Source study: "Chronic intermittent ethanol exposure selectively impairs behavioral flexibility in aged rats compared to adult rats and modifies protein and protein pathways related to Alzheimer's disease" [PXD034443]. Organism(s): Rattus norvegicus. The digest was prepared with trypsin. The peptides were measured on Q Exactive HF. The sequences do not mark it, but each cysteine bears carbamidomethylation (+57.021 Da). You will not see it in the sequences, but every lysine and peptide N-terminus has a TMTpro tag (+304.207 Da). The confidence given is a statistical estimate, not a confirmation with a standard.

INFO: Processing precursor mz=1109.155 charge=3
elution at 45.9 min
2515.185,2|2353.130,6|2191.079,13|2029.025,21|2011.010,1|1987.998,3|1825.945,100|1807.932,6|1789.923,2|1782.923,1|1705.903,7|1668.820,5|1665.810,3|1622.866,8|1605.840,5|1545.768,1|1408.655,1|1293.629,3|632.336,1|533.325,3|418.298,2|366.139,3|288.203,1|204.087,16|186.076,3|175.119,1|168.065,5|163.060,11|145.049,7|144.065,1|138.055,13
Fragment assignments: y1 +R (175.12), y2 +L (288.20), y5 +TNE (632.34), b1 +I (418.30), b2 +D (533.33), oxonium HexNAc fragment (138.06), oxonium HexNAc fragment (144.07), oxonium HexNAc-2H2O (168.07), oxonium HexNAc-H2O (186.08), oxonium HexNAc (204.09), oxonium HexHexNAc (366.14), Y0 (1622.87), Y1 (1825.95), Y2 (2029.03), Y3 (2191.08), Y4 (2353.13), Y5 (2515.19)
Peptide: IDSTGN[+1702.5813]VTNELR
Reliability: fairly high, 90%
Modified residues: an N-glycan of composition HexNAc2Hex8 on N6
Elemental formula: C125[13C]7H222N20[15N]2O75
Theoretical neutral mass: 3324.4409 Da
Precursor neutral mass: 3324.443 Da
Order taken from the database: S3-V7, T8-E10